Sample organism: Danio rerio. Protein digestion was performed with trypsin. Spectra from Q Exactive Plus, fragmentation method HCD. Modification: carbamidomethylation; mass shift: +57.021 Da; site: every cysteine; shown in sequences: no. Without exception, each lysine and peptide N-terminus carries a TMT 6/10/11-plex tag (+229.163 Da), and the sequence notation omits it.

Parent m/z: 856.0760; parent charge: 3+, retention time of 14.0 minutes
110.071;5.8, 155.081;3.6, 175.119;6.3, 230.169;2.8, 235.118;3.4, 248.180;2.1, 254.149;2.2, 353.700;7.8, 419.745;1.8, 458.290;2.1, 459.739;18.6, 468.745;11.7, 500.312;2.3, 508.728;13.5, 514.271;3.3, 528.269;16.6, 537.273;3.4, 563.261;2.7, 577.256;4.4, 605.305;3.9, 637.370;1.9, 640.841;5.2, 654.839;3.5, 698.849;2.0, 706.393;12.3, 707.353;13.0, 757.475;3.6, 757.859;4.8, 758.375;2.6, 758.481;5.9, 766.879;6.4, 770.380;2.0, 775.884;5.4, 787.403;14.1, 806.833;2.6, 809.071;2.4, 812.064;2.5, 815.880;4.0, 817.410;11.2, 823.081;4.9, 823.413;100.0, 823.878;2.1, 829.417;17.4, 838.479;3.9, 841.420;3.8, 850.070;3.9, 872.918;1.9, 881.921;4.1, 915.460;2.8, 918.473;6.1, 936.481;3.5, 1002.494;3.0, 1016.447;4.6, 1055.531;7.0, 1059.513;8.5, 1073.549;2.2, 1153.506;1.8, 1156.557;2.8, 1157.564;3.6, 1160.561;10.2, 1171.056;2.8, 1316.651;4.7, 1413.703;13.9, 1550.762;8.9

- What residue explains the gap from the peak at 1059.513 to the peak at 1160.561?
  The gap comes to 101.048. The residue that fits is threonine (T), residue mass 101.048.

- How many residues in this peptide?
  The peptide is 21 residues long.

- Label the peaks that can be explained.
  823.413	prec-H3PO4+++
459.739	b6-H3PO4++
528.269	b7-H3PO4++
787.403	y7
1413.703	y14
508.728	b6++
707.353	y14++
706.393	b4-H3PO4
1160.561	y11
1550.762	y15
1059.513	y10
353.700	b4-H3PO4++
1055.531	b7-H3PO4
766.879	y15-H2O++
175.119	y1
918.473	b6-H3PO4
110.071	imm(H)
775.884	y15++
1316.651	y13
1016.447	b6
577.256	b7++
881.921	y17++
850.070	prec-H2O+++
605.305	b9-H3PO4++
841.420	b14-H3PO4++
155.081	PG internal
654.839	b10-H3PO4++
235.118	HP internal
1002.494	y9
915.460	y8
230.169	tag ion
500.312	b2
254.149	PGV internal
698.849	y14-NH3++
770.380	y7-NH3
872.918	y17-H2O++
637.370	b3
1153.506	b7

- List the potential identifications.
  NRHS(ph)PDHPGVTGSQPNSNSLR (almost certain)